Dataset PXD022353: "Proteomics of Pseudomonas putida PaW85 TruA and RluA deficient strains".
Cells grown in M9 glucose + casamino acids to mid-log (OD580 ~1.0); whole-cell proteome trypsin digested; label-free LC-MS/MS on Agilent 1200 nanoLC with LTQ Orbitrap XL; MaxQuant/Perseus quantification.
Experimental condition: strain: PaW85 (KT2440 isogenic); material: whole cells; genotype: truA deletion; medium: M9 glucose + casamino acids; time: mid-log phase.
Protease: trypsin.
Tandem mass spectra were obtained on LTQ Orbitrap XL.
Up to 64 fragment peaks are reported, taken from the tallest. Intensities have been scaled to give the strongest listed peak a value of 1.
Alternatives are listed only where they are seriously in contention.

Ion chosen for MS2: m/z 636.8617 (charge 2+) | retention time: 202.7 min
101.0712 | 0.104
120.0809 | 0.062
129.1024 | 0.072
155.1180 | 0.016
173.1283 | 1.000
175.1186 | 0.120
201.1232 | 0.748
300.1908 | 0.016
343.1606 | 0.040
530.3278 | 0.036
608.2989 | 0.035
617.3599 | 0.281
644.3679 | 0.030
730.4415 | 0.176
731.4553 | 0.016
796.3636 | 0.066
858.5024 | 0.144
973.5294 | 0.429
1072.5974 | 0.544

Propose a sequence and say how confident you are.
TVVDQLSEILR
Est. probability: 99%

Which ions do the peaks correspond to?
175.1186 y1
530.3278 y4
617.3599 y5
730.4415 y6
858.5024 y7
973.5294 y8
1072.5974 y9
201.1232 b2
300.1908 b3
173.1283 a2
343.1606 internal VDQ
101.0712 immonium Q

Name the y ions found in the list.
y1, y4, y5, y6, y7, y8 and y9.

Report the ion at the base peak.
m/z 173.1283 is due to a2, that is, the first 2 residues (TV), charge 1+, minus CO.